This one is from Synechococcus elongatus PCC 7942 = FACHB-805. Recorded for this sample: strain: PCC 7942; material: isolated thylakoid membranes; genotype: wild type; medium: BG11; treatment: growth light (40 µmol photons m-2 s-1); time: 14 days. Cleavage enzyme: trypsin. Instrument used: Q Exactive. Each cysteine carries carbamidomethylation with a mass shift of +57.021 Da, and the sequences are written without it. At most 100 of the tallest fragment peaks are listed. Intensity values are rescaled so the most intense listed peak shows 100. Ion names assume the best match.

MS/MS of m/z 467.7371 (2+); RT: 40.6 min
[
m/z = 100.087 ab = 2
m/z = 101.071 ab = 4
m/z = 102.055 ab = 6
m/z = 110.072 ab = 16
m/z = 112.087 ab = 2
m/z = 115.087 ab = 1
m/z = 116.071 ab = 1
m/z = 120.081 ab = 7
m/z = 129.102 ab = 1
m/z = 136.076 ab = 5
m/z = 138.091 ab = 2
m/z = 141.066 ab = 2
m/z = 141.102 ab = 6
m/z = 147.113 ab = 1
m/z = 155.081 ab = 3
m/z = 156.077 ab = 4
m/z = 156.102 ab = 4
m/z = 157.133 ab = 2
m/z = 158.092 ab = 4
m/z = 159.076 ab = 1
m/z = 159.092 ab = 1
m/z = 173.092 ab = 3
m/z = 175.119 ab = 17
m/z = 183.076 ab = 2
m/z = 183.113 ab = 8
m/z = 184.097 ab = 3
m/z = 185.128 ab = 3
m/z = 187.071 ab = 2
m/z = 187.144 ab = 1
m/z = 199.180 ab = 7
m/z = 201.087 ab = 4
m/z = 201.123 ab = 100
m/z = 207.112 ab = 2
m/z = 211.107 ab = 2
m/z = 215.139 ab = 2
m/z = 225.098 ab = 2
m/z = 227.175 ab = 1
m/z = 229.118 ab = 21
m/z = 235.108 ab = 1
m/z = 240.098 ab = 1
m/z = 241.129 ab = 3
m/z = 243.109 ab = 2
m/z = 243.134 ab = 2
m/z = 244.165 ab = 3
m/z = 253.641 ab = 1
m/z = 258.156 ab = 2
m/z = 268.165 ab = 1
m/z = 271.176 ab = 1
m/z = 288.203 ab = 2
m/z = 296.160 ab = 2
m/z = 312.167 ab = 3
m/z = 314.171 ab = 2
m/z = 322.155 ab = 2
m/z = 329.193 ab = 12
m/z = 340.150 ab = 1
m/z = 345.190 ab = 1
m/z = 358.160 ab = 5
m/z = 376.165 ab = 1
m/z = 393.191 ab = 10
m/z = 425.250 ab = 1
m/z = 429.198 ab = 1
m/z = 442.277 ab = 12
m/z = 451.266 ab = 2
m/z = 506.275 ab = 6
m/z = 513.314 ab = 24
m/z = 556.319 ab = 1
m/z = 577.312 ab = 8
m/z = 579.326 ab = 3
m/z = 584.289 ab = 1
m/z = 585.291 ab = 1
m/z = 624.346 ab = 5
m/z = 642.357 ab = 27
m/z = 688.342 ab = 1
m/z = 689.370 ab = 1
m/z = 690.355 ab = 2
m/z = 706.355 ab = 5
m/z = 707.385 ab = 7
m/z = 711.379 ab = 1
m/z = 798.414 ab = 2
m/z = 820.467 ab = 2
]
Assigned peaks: [(175.119, "y1 +R"), (322.155, "y2 +M(ox)"), (393.191, "y3 +A"), (506.275, "y4 +L"), (253.641, "y4^2"), (577.312, "y5 +A"), (706.355, "y6 +E"), (229.118, "b2 +DL"), (358.160, "b3 +E"), (429.198, "b4 +A"), (158.092, "y1-17"), (258.156, "y2-64"), (329.193, "y3-64"), (376.165, "y3-17"), (442.277, "y4-64"), (513.314, "y5-64"), (642.357, "y6-64"), (688.342, "y6-18"), (211.107, "b2-18"), (340.150, "b3-18"), (201.123, "a2"), (157.133, "internal AL-28"), (173.092, "internal EA-28"), (183.076, "internal EA-18"), (185.128, "internal AL"), (201.087, "internal EA"), (215.139, "internal LE-28"), (243.134, "internal LE"), (296.160, "internal LEA-18"), (314.171, "internal LEA"), (102.055, "imm E"), (112.087, "imm R-17")]
Interpretation: DLEALAM(ox)R [99%]
Modifications: oxidation on M7 | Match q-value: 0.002 | Order not fixed by the main ion series: D1-L2